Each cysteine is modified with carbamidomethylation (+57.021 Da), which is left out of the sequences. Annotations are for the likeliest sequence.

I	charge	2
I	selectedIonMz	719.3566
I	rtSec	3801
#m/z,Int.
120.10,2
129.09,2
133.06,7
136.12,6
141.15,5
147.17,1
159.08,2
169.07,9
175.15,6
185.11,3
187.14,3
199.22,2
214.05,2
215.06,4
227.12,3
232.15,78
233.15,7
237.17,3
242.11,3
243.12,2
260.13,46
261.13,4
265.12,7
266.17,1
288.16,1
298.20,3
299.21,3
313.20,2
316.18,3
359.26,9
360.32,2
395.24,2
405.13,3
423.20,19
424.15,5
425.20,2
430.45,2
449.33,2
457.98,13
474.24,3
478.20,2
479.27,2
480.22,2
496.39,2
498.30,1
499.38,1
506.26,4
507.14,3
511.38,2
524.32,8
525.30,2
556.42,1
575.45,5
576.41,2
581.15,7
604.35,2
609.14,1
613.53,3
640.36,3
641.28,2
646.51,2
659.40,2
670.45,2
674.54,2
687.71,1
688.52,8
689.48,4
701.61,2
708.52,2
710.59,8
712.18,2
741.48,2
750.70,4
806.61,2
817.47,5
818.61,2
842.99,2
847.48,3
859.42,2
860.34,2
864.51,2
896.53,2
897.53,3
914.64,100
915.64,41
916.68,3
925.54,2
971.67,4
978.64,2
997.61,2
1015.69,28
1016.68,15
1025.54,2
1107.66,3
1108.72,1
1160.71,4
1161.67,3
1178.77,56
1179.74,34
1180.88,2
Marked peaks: a1 133.06, Y immonium 136.12, y1 175.15, a2 232.15, b2-H2O 242.11, b2 260.13, y3 359.26, y3 M+1 360.32, a3 395.24, b3-H2O 405.13, b3 423.20, b3 M+1 424.15, y8 2+ 457.98, y4 474.24, b4-H2O 506.26, b4 524.32, b4 M+1 525.30, y5 575.45, y5 M+1 576.41, y6 688.52, y6 M+1 689.48, parent-H2O 2+ 710.59, y7 817.47, y7 M+1 818.61, y8-NH3 897.53, y8 914.64, y8 M+1 915.64, y9 1015.69, y9 M+1 1016.68, y10-H2O 1160.71, y10 1178.77, y10 M+1 1179.74
Best hit: CVYTPELTDAIR
Conf.: 99%
Modified residues: only the fixed ones; Elemental formula: C62H100N16O21S; Error: +1.2 ppm; Explained intensity: 76%; Organism: Toxoplasma gondii

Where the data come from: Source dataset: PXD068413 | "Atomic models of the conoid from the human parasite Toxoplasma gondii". Sampled organism(s): Toxoplasma gondii. The proteins had been digested by trypsin. MS used: Orbitrap Eclipse. Fragment m/z values are accurate only to about 0.5.